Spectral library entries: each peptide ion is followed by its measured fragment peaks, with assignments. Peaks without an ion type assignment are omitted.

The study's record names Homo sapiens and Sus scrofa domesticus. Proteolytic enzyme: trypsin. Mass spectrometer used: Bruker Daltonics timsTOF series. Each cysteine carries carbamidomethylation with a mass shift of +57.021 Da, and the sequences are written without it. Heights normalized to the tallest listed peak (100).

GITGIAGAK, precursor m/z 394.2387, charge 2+
254.148 6 b3-H2O
272.165 5 b3
275.172 3 y3
343.199 6 TGIA internal
346.210 17 y4
495.296 5 b6-H2O
516.313 22 y6
600.337 11 y7-NH3
617.364 100 y7
Confidence: probable

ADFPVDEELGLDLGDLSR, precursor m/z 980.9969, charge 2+
334.138 10 b3
375.234 10 y3
431.195 7 b4
530.257 9 b5
547.282 12 y5
570.242 8 PVDEE internal
660.367 23 y6
774.333 13 b7
775.400 11 y7
805.893 8 y15-NH3^2+
814.418 55 y15^2+
814.920 100 y15^2+ M+1
887.955 25 y16^2+
888.469 28 y8
903.370 17 b8
945.501 40 y9
972.480 16 p-NH3^2+
1016.460 10 b9
Confidence: probable

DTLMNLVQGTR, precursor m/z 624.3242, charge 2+
312.153 22 b3-H2O
330.163 9 b3
333.188 17 y3
444.217 15 y4-NH3
461.204 14 b4
461.246 54 y4
516.286 25 y9^2+
560.316 100 y5
615.323 9 p-H2O^2+
671.306 9 b6-NH3
673.405 32 y6
688.335 28 b6
769.383 9 b7-H2O
770.374 7 b7-NH3
787.440 74 y7
918.489 56 y8
Confidence: secure